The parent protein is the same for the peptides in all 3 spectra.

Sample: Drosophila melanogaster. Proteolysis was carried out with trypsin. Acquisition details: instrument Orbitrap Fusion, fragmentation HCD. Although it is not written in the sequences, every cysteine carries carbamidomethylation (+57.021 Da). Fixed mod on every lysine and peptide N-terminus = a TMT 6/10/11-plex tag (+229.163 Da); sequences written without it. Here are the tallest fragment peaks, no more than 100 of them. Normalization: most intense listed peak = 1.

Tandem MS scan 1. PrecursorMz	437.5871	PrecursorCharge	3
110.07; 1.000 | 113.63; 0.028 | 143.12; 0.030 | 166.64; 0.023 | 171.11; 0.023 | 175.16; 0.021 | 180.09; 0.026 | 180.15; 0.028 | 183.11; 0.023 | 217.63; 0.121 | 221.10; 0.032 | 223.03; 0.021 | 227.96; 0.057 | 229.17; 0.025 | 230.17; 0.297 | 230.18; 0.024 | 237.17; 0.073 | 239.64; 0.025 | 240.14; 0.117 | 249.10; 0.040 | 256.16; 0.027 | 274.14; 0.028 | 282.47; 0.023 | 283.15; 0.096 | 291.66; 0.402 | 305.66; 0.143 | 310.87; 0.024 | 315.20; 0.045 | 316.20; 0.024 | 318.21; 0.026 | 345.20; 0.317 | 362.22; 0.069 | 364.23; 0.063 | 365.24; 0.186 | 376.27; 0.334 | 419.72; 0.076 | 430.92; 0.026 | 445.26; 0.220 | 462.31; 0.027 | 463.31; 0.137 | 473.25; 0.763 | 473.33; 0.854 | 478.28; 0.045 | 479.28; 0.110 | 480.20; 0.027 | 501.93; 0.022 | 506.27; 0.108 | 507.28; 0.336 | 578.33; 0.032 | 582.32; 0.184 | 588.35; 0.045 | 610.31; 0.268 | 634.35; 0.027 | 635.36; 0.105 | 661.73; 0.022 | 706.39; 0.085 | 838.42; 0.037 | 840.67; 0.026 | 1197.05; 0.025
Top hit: DQHLDPK
Match probability: 0.99
Marked peaks:
110.07,Imm-H
230.17,whole tag
237.17,y2(2+)
305.66,b3(2+)
345.20,b1
376.27,y1
419.72,b5(2+)
445.26,a2
473.25,b2
473.33,y2
582.32,a3
588.35,y3
610.31,b3
838.42,b5

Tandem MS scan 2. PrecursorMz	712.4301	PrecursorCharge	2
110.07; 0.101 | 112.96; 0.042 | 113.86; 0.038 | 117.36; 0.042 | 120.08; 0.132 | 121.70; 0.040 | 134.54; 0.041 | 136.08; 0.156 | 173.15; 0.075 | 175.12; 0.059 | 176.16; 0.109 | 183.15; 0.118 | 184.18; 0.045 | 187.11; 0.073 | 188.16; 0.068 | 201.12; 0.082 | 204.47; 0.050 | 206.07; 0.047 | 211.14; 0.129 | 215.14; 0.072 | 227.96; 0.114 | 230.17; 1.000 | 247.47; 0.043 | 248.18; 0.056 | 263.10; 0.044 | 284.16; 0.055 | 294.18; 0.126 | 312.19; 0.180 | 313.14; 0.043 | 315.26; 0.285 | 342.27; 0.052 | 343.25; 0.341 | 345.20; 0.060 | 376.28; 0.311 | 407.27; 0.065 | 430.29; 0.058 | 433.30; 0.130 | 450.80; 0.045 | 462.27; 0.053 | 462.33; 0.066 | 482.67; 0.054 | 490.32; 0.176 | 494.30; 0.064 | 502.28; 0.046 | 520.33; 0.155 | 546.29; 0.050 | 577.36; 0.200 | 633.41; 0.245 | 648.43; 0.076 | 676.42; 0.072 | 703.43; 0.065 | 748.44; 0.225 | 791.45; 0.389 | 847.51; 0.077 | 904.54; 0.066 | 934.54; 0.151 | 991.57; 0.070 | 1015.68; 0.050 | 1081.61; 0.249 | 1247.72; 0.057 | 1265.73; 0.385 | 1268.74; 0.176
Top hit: LFSVDLSGK
Match probability: 0.99
Marked peaks:
120.08,Imm-F
187.11,SV internal
201.12,LS internal
230.17,whole tag
315.26,a1
343.25,b1
376.28,y1
433.30,y2
462.33,a2
490.32,b2
520.33,y3
577.36,b3
633.41,y4
648.43,a4
676.42,b4
703.43,prec-H2O(2+)
748.44,y5
791.45,b5
847.51,y6
904.54,b6
934.54,y7
991.57,b7
1081.61,y8

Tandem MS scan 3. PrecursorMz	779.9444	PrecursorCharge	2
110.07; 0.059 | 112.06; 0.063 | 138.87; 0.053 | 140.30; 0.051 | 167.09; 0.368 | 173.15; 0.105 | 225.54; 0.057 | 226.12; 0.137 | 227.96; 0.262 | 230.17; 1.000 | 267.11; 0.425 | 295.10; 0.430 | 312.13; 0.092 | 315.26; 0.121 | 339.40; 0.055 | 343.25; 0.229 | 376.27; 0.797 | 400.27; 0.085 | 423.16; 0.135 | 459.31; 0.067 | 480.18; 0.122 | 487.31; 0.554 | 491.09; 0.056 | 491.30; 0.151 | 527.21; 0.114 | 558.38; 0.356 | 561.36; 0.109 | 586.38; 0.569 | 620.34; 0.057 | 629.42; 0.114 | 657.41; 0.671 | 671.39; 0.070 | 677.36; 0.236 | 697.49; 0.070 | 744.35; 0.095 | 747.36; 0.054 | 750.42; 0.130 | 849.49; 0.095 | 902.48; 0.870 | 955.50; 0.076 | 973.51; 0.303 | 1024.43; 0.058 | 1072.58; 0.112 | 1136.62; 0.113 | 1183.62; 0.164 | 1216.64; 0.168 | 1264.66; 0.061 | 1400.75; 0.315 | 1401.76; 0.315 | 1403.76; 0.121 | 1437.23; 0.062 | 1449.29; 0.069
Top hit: LGSVAPQGEDK
Match probability: 0.99
Marked peaks:
226.12,PQ internal
230.17,whole tag
315.26,a1
343.25,b1
376.27,y1
400.27,b2
459.31,a3
487.31,b3
491.30,y2
527.21,PQGED internal
558.38,a4
586.38,b4
620.34,y3
629.42,a5
657.41,b5
677.36,y4
902.48,y6
955.50,y7-H2O
973.51,y7
1072.58,y8
1183.62,b10
1216.64,y10

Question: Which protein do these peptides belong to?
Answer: Lethal (3) 72Dn, isoform B (l(3)72Dn, M9PFG1).

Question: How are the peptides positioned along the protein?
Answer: LFSVDLSGK (84-92), LGSVAPQGEDK (360-370), DQHLDPK (616-622).

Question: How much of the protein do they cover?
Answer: Of 699 residues, they cover 27 (4%).